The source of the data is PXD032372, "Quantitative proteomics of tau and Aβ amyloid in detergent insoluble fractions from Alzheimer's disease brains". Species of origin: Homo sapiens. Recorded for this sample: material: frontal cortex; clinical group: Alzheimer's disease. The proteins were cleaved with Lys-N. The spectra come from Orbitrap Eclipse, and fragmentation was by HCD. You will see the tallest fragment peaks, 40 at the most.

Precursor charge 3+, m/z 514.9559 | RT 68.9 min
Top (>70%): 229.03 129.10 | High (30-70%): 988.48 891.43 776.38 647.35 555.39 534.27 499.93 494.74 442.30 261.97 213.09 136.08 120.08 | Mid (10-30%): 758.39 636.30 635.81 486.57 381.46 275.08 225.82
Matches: {"KLTVLPDEIC(+57.02)NLK": 0.99}
PTMs: carbamidomethylation on C10
Intensity explained: 58%
Backbone bonds with an ion: 5 of 12
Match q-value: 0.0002
Taxon: Homo sapiens
Measured neutral mass: 1541.846 Da
Matched peaks: 129.10 y1-H2O, 213.09 int(PD), 275.08 int(C(+57.02)N), 442.30 b4, 494.74 y8(2+), 534.27 y4, 555.39 b5, 647.35 y5, 758.39 y6-H2O, 891.43 y7, 988.48 y8